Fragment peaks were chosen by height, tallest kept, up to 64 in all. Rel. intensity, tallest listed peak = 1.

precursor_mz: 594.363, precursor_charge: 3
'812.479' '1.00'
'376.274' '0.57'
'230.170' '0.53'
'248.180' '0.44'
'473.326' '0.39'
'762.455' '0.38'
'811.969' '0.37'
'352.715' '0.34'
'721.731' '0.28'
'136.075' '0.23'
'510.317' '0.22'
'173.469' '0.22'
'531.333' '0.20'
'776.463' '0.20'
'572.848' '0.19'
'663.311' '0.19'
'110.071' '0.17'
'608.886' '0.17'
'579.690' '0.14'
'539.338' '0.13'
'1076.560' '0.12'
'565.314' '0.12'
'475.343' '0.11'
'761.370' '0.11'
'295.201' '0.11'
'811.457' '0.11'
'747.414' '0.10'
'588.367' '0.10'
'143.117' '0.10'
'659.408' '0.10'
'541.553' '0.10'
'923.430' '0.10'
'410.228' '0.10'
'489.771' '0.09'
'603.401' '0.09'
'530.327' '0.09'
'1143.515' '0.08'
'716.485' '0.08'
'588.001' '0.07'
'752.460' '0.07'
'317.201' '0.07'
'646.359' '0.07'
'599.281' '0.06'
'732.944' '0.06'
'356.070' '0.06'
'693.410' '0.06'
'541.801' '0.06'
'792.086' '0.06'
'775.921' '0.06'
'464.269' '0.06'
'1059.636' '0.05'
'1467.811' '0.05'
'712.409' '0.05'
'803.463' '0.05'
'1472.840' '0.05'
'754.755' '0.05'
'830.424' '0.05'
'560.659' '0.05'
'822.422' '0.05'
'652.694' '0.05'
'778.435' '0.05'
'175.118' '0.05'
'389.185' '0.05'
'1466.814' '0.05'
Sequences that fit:
1. (+229.16)-SFTPK(+229.16)PSTTK(+229.16) (confidence 0.99)
Modified residues: a TMT 6/10/11-plex tag on the N-terminus, a TMT 6/10/11-plex tag on K5 and a TMT 6/10/11-plex tag on K10
Theoretical neutral mass: 1780.0703 Da
Matched intensity: 24%
Protein: Glucanase (CTHT_0042000, G0SAE6)
Taxon: Chaetomium thermophilum
Precursor neutral mass: 1780.067 Da
Identified fragments: 376.274 (y1); 762.455 (y5); 608.886 (y7^2+); 659.408 (y8^2+); 732.944 (y9^2+); 317.201 (b1); 464.269 (b2); 565.314 (b3); 510.317 (b5^2+); 230.170 (cleaved tag)

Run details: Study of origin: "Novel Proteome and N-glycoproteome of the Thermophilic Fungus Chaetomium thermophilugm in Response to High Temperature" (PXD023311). This one is from Thermochaetoides thermophila. Sample details: strain: CGMCC 3.17990; material: mycelium; medium: CCM medium; time: 3 days growth; temperature: 30, 50 and 55 °C mixed in one TMT set; fraction: 11. Cleavage enzyme: trypsin. Run on Q Exactive Plus, fragmented with HCD.